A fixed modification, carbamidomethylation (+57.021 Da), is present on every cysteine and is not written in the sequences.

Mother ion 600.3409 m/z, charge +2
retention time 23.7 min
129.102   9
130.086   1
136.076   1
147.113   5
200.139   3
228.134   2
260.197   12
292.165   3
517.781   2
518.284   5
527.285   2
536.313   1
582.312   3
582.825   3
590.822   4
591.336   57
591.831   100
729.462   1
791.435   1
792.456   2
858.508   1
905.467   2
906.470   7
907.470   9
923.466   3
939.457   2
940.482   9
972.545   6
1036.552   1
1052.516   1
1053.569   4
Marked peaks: 147.113: y1 +K, 260.197: y2 +L, 729.462: y6, 858.508: y7 +E, 972.545: y8 +N, 536.313: y9^2 +V, 228.134: b2 +QV, 940.482: b8, 1053.569: b9 +L, 527.285: b9^2, 129.102: y1-H2O, 130.086: y1-NH3, 923.466: b8-NH3, 1036.552: b9-NH3, 518.284: b9-H2O^2, 200.139: a2, 591.336: precursor-H2O^2, 591.831: precursor-NH3^2
First choice: QVNELRAELK - secure, 99%
PTMs: none; Formula: C51H90N16O17; Calculated monoisotopic mass: 1198.6670 Da; Error: +0.2 ppm; Intensity explained: 85%; Stretches of unproven order: L5-E8

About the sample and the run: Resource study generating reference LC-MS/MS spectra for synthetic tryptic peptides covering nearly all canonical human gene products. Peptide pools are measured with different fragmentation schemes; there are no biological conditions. The sample: run type: standard. The peptide ions were fragmented by HCD. The peptides are synthetic standards.